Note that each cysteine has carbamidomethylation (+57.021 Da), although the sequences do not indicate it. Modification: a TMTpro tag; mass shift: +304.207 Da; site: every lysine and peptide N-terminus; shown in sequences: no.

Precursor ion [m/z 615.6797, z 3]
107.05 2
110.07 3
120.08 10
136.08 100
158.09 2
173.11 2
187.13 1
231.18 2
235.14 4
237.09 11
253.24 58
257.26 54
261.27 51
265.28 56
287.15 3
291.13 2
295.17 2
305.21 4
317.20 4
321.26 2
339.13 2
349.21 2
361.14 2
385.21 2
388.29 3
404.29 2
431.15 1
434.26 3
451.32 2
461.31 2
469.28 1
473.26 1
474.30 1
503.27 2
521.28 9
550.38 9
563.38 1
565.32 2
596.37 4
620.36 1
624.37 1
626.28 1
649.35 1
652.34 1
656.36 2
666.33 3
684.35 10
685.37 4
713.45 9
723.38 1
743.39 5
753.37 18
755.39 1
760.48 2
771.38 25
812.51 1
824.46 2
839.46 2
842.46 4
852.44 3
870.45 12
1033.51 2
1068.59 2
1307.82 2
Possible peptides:
  ESYSVYVYKV, 99%
PTMs: only the fixed ones
Elemental formula: C75[13C]14H135N13[15N]4O24
Calculated mass: 1844.0217 Da
Share of listed intensity explained: 41%
Measured neutral mass: 1844.017 Da
Termini: one end was not made by the enzyme
Residues whose order the peaks leave open: K9-V10
Peak annotations: 136.08 is imm. Y | 305.21 is whole tag | 434.26 is b1 | 503.27 is b2-H2O | 521.28 is b2 | 550.38 is y2 | 656.36 is a3 | 666.33 is b3-H2O | 684.35 is b3 | 713.45 is y3 | 743.39 is a4 | 753.37 is b4-H2O | 771.38 is b4 | 812.51 is y4 | 842.46 is a5 | 852.44 is b5-H2O | 870.45 is b5 | 1033.51 is b6

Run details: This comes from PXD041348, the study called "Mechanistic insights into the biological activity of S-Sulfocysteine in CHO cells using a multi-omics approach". The biological material was derived from Cricetulus griseus. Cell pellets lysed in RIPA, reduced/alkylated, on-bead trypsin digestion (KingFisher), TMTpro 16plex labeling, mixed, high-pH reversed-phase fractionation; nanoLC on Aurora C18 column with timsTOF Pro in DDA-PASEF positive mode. Digestion: trypsin. The experiment used timsTOF Pro as its mass spectrometer.